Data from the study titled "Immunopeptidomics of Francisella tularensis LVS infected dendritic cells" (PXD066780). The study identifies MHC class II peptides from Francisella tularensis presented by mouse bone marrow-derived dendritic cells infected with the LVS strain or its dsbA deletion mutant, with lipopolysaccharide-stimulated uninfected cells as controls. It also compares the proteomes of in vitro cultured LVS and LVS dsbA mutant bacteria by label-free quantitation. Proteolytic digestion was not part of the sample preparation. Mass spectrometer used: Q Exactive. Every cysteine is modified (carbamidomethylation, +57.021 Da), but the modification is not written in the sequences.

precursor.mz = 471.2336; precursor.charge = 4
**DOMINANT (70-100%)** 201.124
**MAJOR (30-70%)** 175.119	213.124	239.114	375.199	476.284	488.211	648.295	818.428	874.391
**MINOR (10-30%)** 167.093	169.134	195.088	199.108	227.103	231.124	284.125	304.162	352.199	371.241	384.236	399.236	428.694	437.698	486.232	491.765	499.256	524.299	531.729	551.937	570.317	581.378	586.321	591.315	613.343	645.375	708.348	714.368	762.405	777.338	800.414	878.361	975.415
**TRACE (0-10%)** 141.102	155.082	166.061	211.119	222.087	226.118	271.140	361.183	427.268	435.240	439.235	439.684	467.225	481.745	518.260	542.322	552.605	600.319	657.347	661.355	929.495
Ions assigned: 175.119 is y(1) | 201.124 is a(2) | 284.125 is int PEG | 304.162 is y(2) | 352.199 is int ITH | 375.199 is y(3) | 428.694 is y(8)-H2O 2+ | 437.698 is y(8) 2+ | 467.225 is b(4) | 486.232 is y(4)-H2O | 518.260 is y(13) 3+ | 551.937 is y(14) 3+ | 648.295 is y(6) | 708.348 is y(12) 2+ | 777.338 is y(7) | 874.391 is y(8)
Leading candidate: DITHIYKHPEGSEAER
Certainty: firm, 99%
Also possible: n/a
Formula: C81H124N24O28; Theoretical neutral mass: 1880.9017 Da; Mass error: +1.9 ppm; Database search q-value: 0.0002; Protein match: Protein-glutamine gamma-glutamyltransferase K (Tgm1, Q9JLF6); Protein's organism: Mus musculus; Neutral mass: 1880.905 Da